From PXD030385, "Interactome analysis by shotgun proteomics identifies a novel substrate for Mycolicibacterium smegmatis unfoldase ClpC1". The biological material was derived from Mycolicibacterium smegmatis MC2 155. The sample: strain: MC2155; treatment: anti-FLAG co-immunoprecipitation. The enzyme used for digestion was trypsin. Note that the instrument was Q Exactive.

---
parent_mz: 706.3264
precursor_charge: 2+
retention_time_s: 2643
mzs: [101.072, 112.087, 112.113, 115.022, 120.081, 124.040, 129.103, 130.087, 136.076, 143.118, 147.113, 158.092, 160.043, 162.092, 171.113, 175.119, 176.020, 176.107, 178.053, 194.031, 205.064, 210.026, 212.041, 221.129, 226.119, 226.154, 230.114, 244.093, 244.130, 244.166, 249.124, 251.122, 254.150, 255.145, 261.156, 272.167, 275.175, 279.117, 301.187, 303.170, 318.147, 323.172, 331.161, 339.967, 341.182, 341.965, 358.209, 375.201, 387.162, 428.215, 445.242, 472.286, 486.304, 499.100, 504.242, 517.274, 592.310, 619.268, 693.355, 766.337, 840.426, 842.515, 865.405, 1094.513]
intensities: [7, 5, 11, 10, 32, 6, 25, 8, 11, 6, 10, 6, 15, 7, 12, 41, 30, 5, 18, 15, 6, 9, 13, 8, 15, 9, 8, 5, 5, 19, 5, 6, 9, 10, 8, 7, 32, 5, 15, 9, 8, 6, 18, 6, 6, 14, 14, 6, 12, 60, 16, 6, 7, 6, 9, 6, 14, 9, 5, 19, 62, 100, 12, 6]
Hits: {"LGM(+15.99)TQVFDENNK": "90%"}
Mods: oxidation on M3; Chemical formula: C59H94N16O22S; Calculated mass: 1410.6449 Da; Precursor mass error: -4.7 ppm; Intensity explained: 21%; Organism: Mycolicibacterium smegmatis; Measured neutral mass: 1410.638 Da; Order not shown by the fragments: L1-G2, T4-Q5
Matched peaks: 101.072 (imm(Q)) | 120.081 (imm(F)) | 129.103 (y(1)-H2O) | 130.087 (y(1)-NH3) | 143.118 (a(2)) | 147.113 (y(1)) | 171.113 (b(2)) | 244.130 (y(2)-NH3) | 254.150 (b(3)-CH4SO) | 261.156 (y(2)) | 318.147 (b(3)) | 375.201 (y(3)) | 504.242 (y(4)) | 619.268 (y(5)) | 766.337 (y(6)) | 865.405 (y(7)) | 1094.513 (y(9))